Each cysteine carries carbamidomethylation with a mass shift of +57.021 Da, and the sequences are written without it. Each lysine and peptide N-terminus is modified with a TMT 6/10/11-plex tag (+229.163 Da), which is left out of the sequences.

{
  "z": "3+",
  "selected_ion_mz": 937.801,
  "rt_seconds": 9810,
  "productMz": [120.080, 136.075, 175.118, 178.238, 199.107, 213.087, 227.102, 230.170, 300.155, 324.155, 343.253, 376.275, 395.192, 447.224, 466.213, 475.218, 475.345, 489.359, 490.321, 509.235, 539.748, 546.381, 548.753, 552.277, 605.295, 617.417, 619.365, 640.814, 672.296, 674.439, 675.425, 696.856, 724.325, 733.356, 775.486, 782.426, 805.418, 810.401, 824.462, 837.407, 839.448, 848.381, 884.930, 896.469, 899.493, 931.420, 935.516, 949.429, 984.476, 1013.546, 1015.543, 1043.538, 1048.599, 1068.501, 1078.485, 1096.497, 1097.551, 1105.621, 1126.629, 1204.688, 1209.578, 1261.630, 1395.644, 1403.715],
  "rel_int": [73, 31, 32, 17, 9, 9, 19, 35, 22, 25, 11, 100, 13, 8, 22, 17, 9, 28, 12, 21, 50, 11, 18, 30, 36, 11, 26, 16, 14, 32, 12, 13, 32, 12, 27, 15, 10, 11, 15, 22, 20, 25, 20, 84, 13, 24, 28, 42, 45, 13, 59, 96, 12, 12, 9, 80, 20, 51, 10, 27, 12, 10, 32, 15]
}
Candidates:
#1 LFEYGGFPPEANYLFLGDYVDR 99%
Elemental formula: C132[13C]4H188N27[15N]O37
Intensity explained: 44%
Source protein: Serine/threonine-protein phosphatase (PPP1CB, A0ABI7XAS6)
Residues: 74-95
Residues the ladder does not order: P8-Y13, G17-D18, Y19-D21
Assignments: {"120.080": "F immonium", "136.075": "Y immonium", "175.118": "y1", "230.170": "intact tag", "324.155": "PPE internal", "343.253": "b1", "395.192": "PPEA internal", "490.321": "b2", "509.235": "PPEAN internal", "552.277": "y4", "619.365": "b3", "672.296": "PPEANY internal", "724.325": "y6", "782.426": "b4", "837.407": "y7", "839.448": "b5", "884.930": "y15^2", "896.469": "b6", "984.476": "y8", "1015.543": "a7", "1043.538": "b7", "1097.551": "y9"}

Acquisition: Derived from Felis catus. Proteins were cut into peptides with trypsin. These spectra were measured on Orbitrap Fusion Lumos.